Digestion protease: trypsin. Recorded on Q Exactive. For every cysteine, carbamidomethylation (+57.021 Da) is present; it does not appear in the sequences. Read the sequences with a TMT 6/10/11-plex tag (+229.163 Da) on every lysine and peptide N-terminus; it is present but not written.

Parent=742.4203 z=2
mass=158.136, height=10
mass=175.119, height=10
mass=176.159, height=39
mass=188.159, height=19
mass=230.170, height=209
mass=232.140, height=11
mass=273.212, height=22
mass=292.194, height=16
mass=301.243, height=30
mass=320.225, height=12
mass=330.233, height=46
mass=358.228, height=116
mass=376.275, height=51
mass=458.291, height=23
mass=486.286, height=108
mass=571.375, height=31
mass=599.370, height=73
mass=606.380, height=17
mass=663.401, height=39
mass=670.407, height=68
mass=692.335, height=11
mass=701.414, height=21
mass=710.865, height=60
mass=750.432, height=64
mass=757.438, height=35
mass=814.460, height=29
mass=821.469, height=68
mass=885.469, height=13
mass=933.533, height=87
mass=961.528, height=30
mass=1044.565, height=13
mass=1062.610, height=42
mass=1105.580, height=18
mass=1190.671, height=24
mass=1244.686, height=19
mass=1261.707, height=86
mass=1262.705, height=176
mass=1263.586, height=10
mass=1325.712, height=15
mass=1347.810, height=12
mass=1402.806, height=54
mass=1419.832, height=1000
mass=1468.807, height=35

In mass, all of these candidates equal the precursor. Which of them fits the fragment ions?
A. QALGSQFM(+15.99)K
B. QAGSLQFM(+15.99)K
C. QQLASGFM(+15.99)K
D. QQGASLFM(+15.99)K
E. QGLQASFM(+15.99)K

Answer: C, QQLASGFM(+15.99)K.

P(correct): 99%
Fragment annotation: 230.170 is cleaved tag, 330.233 is a1, 358.228 is b1, 376.275 is y1, 458.291 is a2, 486.286 is b2, 571.375 is a3, 599.370 is b3, 606.380 is y3-CH4SO, 663.401 is y4-CH4SO, 670.407 is b4, 750.432 is y5-CH4SO, 757.438 is b5, 814.460 is b6, 821.469 is y6-CH4SO, 885.469 is y6, 933.533 is a7, 961.528 is b7, 1044.565 is b8-CH4SO, 1062.610 is y8-CH4SO